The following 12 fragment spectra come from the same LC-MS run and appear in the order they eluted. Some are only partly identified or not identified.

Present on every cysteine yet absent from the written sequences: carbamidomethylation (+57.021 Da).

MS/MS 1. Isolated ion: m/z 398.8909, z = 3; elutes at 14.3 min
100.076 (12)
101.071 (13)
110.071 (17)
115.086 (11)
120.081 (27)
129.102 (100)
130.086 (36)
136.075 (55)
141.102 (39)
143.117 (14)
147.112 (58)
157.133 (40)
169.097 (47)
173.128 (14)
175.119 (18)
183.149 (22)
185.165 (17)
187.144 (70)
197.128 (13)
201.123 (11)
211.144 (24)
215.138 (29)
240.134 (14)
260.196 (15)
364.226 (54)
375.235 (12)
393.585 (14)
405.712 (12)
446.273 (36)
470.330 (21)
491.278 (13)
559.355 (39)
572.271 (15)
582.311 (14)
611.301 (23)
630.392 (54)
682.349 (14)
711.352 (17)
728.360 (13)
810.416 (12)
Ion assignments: {"y1 +R": 175.119, "y5": 582.311, "y6 +E": 711.352, "y7 +V": 810.416, "y7(2+)": 405.712, "immonium H": 110.071}
Possible peptides:
- ATLVVEGNHVR 0.70
- AKFGSVMDVLK 0.10
- another sequence or form 0.20
The evidence is split between these peptides.

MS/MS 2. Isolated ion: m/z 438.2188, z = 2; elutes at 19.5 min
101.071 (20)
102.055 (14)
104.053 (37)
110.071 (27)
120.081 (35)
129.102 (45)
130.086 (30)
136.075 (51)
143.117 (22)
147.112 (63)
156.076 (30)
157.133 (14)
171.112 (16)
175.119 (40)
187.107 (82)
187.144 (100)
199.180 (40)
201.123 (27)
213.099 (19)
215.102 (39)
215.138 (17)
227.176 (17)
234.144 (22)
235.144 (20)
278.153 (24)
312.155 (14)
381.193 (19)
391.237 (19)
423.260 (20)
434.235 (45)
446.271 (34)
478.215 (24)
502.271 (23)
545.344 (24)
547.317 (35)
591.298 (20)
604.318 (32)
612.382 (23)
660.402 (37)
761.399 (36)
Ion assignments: {"y1 +H": 156.076, "y2 +G": 213.099, "b2 +TL": 215.138, "a2": 187.144, "immonium E": 102.055, "immonium H": 110.071, "immonium F": 120.081}
Possible peptides:
- TLETAFGH 0.25
- another sequence or form 0.75

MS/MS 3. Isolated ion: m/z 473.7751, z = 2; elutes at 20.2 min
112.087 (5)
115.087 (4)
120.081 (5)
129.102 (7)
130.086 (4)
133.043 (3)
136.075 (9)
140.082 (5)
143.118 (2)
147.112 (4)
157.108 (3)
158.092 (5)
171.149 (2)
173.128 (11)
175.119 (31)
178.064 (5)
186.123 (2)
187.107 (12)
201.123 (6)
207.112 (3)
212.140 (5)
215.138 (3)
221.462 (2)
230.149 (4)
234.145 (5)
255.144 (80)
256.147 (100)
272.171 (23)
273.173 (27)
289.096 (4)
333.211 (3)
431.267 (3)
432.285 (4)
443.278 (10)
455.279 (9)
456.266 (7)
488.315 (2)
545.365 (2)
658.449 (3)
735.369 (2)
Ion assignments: {"y1 +K": 147.112, "y2 +S": 234.145, "y3 +V": 333.211, "y4 +V": 432.285, "y5 +I": 545.365, "y6 +L": 658.449, "b2 +CQ": 289.096, "y1-H2O": 129.102, "y1-NH3": 130.086, "a1": 133.043}
Possible peptides:
- CQLIVVSK 0.90
Bond coverage: 6 of 7

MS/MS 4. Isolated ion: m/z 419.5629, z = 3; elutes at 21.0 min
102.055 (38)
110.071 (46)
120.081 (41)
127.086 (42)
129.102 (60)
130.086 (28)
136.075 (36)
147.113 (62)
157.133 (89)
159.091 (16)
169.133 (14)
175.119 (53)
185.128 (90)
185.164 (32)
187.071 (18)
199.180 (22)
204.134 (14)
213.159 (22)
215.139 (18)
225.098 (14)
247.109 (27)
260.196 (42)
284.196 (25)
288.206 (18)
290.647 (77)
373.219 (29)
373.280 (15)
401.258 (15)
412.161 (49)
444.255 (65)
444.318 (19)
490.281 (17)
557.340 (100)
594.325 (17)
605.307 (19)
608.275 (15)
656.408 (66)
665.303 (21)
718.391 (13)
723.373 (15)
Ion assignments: {"y1 +K": 147.113, "y2 +I": 260.196, "y3 +I": 373.280, "y4 +A": 444.318, "y1-H2O": 129.102, "y1-NH3": 130.086, "b3-H2O": 412.161, "b5-H2O": 608.275, "b6-H2O": 665.303, "a1": 102.055, "immonium H": 110.071, "immonium Y": 136.075}
Possible peptides:
- EYHPVGEAIIK isolated at M+1 0.90
Bond coverage: 4 of 10

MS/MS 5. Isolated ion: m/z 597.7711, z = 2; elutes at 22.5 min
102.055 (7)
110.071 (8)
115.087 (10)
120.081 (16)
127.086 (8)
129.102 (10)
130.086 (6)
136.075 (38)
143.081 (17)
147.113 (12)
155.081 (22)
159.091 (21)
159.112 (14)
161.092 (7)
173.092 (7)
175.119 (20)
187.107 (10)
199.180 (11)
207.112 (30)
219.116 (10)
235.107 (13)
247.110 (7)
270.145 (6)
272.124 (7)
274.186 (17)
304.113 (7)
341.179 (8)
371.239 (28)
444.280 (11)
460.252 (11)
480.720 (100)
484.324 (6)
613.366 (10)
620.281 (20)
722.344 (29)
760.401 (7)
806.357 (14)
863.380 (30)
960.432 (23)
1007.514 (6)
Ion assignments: {"y1 +R": 175.119, "y2 +V": 274.186, "y4 +GE": 460.252, "y5 +C": 620.281, "y6 +W": 806.357, "y7 +G": 863.380, "y8 +P": 960.432, "y8(2+)": 480.720, "b2 +YA": 235.107, "a2": 207.112, "int(PG-CO)": 127.086, "int(PG)": 155.081, "immonium E": 102.055, "immonium Y": 136.075, "immonium W": 159.091}
Possible peptides:
- YAPGWCGEVR 0.99
Bond coverage: 7 of 9

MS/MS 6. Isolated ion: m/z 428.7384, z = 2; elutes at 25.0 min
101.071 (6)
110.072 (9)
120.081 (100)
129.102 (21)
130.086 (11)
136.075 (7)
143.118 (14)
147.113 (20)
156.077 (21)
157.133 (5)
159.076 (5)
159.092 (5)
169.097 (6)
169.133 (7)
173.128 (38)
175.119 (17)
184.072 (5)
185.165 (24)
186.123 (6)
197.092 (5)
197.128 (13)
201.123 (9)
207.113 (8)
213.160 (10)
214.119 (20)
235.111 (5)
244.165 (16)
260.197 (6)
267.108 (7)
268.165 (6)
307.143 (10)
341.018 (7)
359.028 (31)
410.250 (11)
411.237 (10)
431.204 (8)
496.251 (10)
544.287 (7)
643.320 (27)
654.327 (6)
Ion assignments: {"y1 +H": 156.077, "y3 +FQ": 431.204, "y4 +L": 544.287, "b2 +VN": 214.119, "y2-NH3": 267.108, "b2-NH3": 197.092, "a2": 186.123, "immonium Q": 101.071, "immonium H": 110.072, "immonium F": 120.081}
Possible peptides:
- VNVLFQH 0.95
Bond coverage: 4 of 6

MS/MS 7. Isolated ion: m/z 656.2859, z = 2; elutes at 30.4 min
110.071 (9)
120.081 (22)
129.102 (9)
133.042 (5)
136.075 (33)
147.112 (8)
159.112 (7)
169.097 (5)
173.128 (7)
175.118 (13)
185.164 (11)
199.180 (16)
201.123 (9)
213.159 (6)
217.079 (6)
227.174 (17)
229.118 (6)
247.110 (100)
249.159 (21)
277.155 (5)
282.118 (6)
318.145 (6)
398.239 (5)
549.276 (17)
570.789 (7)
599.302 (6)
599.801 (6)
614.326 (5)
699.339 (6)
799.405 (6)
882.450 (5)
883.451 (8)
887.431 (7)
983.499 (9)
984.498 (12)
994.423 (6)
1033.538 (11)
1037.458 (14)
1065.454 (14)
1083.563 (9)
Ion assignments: {"y2 +PM": 247.110, "y3 +A": 318.145, "b3 +SGH": 282.118, "b6 +PGL": 549.276, "b10": 994.423, "b11 +A": 1065.454, "a11": 1037.458, "immonium H": 110.071, "immonium C(cam)": 133.042}
Possible peptides:
- SGHPGLPMGCAPM 0.80
- another sequence or form 0.20

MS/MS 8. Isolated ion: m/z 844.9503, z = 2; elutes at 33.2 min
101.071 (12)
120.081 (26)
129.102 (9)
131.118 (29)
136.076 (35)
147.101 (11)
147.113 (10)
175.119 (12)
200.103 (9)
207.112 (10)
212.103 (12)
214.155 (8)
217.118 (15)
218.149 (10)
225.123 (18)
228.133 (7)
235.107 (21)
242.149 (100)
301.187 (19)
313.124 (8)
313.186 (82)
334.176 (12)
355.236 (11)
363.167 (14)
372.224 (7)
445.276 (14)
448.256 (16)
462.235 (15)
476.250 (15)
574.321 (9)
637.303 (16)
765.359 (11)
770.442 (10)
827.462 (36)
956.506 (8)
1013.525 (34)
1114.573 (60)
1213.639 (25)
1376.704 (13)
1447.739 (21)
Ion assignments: {"y1 +K": 147.113, "y2 +A": 218.149, "y4 +NL": 445.276, "y5 +E": 574.321, "y7 +PV": 770.442, "y8 +G": 827.462, "y9 +E": 956.506, "y10 +G": 1013.525, "y11 +T": 1114.573, "y12 +V": 1213.639, "y13 +Y": 1376.704, "y14 +A": 1447.739, "b2 +IQ": 242.149, "b3 +A": 313.186, "b4 +Y": 476.250, "y1-H2O": 129.102, "b2-NH3": 225.123, "a2": 214.155, "a4": 448.256, "int(QA)": 200.103, "int(AY-CO)": 207.112, "int(NL)": 228.133, "int(AY)": 235.107, "int(AYV)": 334.176, "int(QAY)": 363.167, "int(QAYV)": 462.235, "immonium Q": 101.071, "immonium Y": 136.076}
Possible peptides:
- IQAYVTGEGPVENLAK 0.99
Bond coverage: 12 of 15

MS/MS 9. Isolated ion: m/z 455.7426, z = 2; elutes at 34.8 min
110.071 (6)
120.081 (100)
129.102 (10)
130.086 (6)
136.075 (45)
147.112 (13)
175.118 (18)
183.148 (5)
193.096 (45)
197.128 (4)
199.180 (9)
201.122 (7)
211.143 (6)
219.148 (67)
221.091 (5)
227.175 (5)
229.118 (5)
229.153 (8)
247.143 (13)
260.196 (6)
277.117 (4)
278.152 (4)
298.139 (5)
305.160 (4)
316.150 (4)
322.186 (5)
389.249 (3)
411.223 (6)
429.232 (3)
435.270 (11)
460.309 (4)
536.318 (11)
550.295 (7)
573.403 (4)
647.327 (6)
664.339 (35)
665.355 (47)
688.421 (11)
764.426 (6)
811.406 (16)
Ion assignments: {"y1 +R": 175.118, "y2 +F": 322.186, "y3 +I": 435.270, "y4 +D": 550.295, "y5 +N": 664.339, "y6 +F": 811.406, "b2 +VF": 247.143, "y2-NH3": 305.160, "a2": 219.148, "int(DI-CO)": 201.122, "int(DI)": 229.118, "immonium F": 120.081}
Possible peptides:
- VFNDIFR 0.99
Bond coverage: 6 of 6

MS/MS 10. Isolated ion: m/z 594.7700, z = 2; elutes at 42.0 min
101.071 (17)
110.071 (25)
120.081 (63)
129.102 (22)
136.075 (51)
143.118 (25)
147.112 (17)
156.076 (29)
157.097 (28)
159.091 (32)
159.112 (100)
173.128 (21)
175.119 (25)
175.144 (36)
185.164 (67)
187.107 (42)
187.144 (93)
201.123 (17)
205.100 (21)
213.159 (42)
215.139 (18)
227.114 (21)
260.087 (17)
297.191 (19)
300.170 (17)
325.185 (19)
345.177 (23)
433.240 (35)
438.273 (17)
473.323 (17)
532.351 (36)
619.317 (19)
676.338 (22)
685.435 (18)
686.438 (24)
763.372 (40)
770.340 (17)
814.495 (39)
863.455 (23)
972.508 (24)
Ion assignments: {"y1 +H": 156.076, "y2 +A": 227.114, "y6": 770.340, "b2 +SV": 187.107, "a2": 159.112, "immonium H": 110.071, "immonium W": 159.091}
Possible peptides:
- SVTMDWLEAH 0.50
- another sequence or form 0.50

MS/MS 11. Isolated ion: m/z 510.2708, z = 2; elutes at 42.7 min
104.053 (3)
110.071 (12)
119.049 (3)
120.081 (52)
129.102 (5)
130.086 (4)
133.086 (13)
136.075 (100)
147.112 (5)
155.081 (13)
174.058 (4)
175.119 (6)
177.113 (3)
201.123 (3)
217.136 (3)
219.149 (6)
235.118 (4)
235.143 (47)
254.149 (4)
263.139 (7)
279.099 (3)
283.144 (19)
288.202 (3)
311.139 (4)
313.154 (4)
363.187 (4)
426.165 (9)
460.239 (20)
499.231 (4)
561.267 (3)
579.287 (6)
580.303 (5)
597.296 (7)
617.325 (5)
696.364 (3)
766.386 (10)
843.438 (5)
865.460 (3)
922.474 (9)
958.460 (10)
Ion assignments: {"y1 +R": 175.119, "y2 +L": 288.202, "y4 +EY": 580.303, "y5 +W": 766.386, "y6 +V": 865.460, "y7 +G": 922.474, "b2 +PG": 155.081, "b3 +V": 254.149, "immonium Y": 136.075}
Possible peptides:
- PGVWEYLR 0.99
Bond coverage: 6 of 7

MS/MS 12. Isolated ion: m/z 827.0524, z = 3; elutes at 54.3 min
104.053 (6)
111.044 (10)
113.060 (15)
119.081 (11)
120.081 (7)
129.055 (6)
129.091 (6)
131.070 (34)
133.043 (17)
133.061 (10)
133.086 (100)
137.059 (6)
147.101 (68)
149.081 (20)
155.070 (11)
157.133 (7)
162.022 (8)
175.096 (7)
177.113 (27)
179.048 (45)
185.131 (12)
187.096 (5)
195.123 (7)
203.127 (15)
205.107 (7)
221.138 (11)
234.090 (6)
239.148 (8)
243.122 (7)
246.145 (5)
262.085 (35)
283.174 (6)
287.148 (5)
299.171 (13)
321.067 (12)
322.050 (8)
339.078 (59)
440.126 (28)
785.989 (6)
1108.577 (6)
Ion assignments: {"y1 +C": 179.048, "y2 +C": 339.078, "y3 +T": 440.126, "b2 +LA": 185.131, "b3 +N": 299.171, "y2-H2O": 321.067, "a2": 157.133, "immonium M": 104.053, "immonium F": 120.081, "immonium C(cam)": 133.043}
Possible peptides:
- LANPTFGDLNHLISATMSGVTCC 0.60
- another sequence or form 0.40

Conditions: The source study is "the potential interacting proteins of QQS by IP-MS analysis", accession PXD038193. The sample was prepared from Arabidopsis thaliana. Recorded for this sample: material: anthers; time: flower stage 12-15; genotype: wild type; extract: anti-FLAG immunoprecipitation. Protease used: trypsin. Acquisition details: instrument LTQ, fragmentation HCD.